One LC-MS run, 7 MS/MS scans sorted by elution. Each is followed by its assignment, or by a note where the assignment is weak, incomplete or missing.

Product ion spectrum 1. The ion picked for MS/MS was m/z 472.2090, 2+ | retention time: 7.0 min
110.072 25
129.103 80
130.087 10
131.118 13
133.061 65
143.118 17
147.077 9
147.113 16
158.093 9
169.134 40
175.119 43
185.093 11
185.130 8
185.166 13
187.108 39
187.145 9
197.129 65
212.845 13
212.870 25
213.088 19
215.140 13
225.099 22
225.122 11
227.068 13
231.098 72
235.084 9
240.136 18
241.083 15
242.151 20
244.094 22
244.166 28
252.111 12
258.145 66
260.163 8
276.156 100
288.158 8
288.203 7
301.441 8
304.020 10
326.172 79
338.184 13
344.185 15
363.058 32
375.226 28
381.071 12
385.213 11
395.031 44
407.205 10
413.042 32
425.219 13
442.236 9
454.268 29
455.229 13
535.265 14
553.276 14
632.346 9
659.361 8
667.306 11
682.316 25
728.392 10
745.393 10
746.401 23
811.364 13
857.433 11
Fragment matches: {"133.061": "y(1)+", "225.099": "b(2)+", "338.184": "b(3)+", "425.219": "b(4)+", "553.276": "b(5)+", "682.316": "b(6)+", "811.364": "b(7)+", "244.094": "y(2)-H2O+", "407.205": "b(4)-H2O+", "535.265": "b(5)-H2O+", "110.072": "immonium H"}
Matches:
#1 HSLSQEEN [0.99]

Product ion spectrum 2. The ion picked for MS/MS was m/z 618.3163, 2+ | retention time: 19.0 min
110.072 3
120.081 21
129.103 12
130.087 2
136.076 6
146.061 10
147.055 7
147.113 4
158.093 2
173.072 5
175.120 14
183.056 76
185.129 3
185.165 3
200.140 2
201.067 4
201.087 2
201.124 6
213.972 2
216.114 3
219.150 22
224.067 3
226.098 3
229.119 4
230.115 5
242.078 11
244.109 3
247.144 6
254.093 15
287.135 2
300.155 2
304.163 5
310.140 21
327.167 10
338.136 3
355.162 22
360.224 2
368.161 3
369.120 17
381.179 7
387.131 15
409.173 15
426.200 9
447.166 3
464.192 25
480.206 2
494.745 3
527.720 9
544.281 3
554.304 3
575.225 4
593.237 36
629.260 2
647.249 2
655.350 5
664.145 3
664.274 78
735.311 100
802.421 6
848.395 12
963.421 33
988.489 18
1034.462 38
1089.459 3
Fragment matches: {"147.113": "y(1)+", "360.224": "y(4)+", "554.304": "y(6)+", "655.350": "y(7)+", "802.421": "y(8)+", "988.489": "y(10)+", "494.745": "y(10)++", "544.281": "y(11)++", "247.144": "b(2)+", "304.163": "b(3)+", "129.103": "y(1)-H2O+", "130.087": "y(1)-NH3+", "219.150": "a(2)+", "110.072": "immonium H", "120.081": "immonium F"}
Matches:
#1 FVGEFTGHGGVK picked at isotope +1 [0.90]

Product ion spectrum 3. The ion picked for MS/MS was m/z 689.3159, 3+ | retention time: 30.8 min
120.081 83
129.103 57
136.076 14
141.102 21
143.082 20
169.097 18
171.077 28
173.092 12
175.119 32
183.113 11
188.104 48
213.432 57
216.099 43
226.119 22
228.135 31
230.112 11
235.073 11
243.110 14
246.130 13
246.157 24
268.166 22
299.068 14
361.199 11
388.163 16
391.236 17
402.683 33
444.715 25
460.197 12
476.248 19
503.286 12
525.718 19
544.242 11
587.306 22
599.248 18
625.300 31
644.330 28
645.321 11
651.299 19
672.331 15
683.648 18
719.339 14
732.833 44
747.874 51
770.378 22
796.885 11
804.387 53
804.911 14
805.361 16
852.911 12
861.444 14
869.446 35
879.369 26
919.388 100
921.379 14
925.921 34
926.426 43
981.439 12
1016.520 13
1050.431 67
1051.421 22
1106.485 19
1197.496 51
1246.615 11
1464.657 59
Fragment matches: {"175.119": "y(1)+", "246.157": "y(2)+", "587.306": "y(4)+", "644.330": "y(5)+", "402.683": "y(6)++", "919.388": "y(7)+", "460.197": "y(7)++", "1050.431": "y(8)+", "525.718": "y(8)++", "1197.496": "y(9)+", "599.248": "y(9)++", "1464.657": "y(12)+", "732.833": "y(12)++", "796.885": "y(13)++", "925.921": "y(16)++", "651.299": "y(17)+++", "216.099": "b(2)+", "770.378": "b(8)+", "869.446": "b(9)+", "1016.520": "b(10)+", "188.104": "a(2)+", "683.648": "precursor-NH3+++", "141.102": "internal PA-CO", "169.097": "internal PA", "268.166": "internal PAV", "120.081": "immonium F", "926.426": "y(16)++ M+1"}
Matches:
#1 NTGSNKPAVFMDC(+57.02)GFH(+57.02)AR [0.70]

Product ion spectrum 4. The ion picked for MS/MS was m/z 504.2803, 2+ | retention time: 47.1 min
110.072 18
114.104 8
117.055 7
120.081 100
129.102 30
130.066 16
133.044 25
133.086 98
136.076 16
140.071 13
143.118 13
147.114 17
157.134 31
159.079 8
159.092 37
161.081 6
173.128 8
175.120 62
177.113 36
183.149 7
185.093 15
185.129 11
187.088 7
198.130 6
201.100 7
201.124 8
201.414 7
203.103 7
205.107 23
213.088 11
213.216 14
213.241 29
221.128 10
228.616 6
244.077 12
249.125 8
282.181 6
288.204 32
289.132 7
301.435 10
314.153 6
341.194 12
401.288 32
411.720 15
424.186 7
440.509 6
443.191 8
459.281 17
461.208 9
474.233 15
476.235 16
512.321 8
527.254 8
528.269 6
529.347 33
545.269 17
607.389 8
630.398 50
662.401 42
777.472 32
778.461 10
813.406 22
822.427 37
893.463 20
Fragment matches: {"175.120": "y(1)+", "288.204": "y(2)+", "401.288": "y(3)+", "662.401": "y(6)+", "822.427": "y(7)+", "411.720": "y(7)++", "893.463": "y(8)+", "185.129": "b(2)+", "157.134": "a(2)+", "120.081": "immonium F", "133.044": "immonium C(cam)"}
Matches:
#1 LAC(+57.02)GGFLIR picked at isotope +1 [0.99]

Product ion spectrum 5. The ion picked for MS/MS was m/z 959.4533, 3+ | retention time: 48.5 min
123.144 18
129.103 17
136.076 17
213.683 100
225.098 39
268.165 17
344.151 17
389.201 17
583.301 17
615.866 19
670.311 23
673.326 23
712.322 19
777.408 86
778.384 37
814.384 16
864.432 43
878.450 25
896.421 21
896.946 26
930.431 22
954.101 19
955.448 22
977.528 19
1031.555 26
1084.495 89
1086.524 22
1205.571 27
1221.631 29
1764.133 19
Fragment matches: {"583.301": "y(5)+", "777.408": "y(7)+", "389.201": "y(7)++", "864.432": "y(8)+", "977.528": "y(9)+", "896.421": "y(16)++", "225.098": "b(2)+", "955.448": "b(9)+", "1084.495": "b(10)+", "129.103": "y(1)-H2O+"}
Matches:
#1 SHTDTQTALEPVQSC(+57.02)GWLSPPNHGQK picked at isotope +1 [0.90]

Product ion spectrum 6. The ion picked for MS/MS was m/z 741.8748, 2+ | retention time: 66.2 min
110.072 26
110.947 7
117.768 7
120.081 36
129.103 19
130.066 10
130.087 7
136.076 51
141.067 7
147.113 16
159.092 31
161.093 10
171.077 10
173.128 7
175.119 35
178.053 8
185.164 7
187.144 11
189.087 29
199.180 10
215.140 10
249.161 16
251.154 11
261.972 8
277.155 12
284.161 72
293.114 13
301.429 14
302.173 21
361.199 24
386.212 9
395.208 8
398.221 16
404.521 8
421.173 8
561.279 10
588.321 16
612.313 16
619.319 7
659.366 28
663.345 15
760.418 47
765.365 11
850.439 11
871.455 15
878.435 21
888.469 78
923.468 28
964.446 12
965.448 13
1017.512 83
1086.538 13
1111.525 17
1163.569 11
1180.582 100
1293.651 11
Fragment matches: {"175.119": "y(1)+", "361.199": "y(2)+", "588.321": "y(4)+", "659.366": "y(5)+", "760.418": "y(6)+", "888.469": "y(7)+", "1017.512": "y(8)+", "1180.582": "y(9)+", "1293.651": "y(10)+", "189.087": "b(2)+", "302.173": "b(3)+", "871.455": "y(7)-NH3+", "1163.569": "y(9)-NH3+", "171.077": "b(2)-H2O+", "284.161": "b(3)-H2O+", "161.093": "a(2)+", "187.144": "internal TI-CO", "215.140": "internal TI", "249.161": "internal IY-CO", "277.155": "internal IY", "293.114": "internal YE", "421.173": "internal YEQ", "136.076": "immonium Y", "159.092": "immonium W"}
Matches:
#1 STIYEQTANLWR picked at isotope +1 [0.99]

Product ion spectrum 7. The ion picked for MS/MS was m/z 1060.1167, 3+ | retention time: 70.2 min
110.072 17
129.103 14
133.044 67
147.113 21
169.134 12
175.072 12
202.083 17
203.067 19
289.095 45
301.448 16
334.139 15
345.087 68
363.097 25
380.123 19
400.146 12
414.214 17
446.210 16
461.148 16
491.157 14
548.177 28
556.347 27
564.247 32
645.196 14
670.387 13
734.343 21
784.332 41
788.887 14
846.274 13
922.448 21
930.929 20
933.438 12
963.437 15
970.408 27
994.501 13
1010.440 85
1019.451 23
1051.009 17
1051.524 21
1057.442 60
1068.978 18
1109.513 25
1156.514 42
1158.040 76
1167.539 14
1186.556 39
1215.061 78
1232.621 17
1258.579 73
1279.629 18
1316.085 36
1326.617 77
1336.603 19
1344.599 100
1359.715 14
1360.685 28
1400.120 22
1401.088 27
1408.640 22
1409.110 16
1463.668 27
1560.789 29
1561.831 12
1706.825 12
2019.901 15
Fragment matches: {"147.113": "y(1)+", "564.247": "y(5)+", "784.332": "y(7)+", "970.408": "y(8)+", "1057.442": "y(9)+", "1156.514": "y(10)+", "1326.617": "y(12)+", "1463.668": "y(13)+", "788.887": "y(14)++", "2019.901": "y(18)+", "1010.440": "y(18)++", "1109.513": "y(20)++", "1158.040": "y(21)++", "1186.556": "y(22)++", "1215.061": "y(23)++", "1258.579": "y(24)++", "1316.085": "y(25)++", "1344.599": "y(26)++", "1408.640": "y(27)++", "203.067": "b(2)+", "363.097": "b(3)+", "491.157": "b(4)+", "548.177": "b(5)+", "129.103": "y(1)-H2O+", "1400.120": "y(27)-NH3++", "345.087": "b(3)-H2O+", "645.196": "b(6)-H2O+", "846.274": "b(9)-H2O+", "175.072": "a(2)+", "202.083": "internal SGG", "289.095": "internal C(+57.02)Q", "461.148": "internal C(+57.02)QGD", "110.072": "immonium H", "133.044": "immonium C(cam)"}
Matches:
#1 DSC(+57.02)QGDSGGPVVC(+57.02)N(-17.03)GELHGIVSWGYGC(+57.02)AEK [0.70]

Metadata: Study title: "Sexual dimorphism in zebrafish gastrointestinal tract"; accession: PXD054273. Biological source: Danio rerio. Recorded for this sample: material: gastrointestinal tract. Proteins were proteolysed with trypsin. Instrument: Q Exactive HF, HCD.